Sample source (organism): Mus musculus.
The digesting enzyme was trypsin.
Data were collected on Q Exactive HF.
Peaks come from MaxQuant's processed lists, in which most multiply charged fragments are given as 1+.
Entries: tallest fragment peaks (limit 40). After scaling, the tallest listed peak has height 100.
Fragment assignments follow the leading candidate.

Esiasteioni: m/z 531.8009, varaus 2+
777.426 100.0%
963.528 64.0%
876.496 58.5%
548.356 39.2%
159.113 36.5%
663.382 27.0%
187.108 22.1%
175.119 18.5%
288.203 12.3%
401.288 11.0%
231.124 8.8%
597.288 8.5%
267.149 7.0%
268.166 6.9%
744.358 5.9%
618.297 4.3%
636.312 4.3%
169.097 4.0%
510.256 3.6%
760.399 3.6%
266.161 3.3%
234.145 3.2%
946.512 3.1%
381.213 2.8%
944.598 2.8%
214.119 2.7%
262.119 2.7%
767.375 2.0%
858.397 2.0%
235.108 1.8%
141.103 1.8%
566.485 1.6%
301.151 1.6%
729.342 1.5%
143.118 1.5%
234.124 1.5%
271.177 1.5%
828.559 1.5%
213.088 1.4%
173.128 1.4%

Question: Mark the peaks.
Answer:
175.119: y1 +R
288.203: y2 +I
401.288: y3 +I
548.356: y4 +F
663.382: y5 +D
777.426: y6 +N
876.496: y7 +V
963.528: y8 +S
187.108: b2 +VS
271.177: y2-NH3
760.399: y6-NH3
169.097: b2-H2O
268.166: b3-H2O
159.113: a2
214.119: internal VN
301.151: internal SVN

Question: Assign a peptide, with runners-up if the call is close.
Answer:
* VSVNDFIIR, 99%

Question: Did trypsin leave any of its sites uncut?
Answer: No.

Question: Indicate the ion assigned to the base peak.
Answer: You are looking at y6 at m/z 777.426, which corresponds to the last 6 residues (NDFIIR), charge 1+.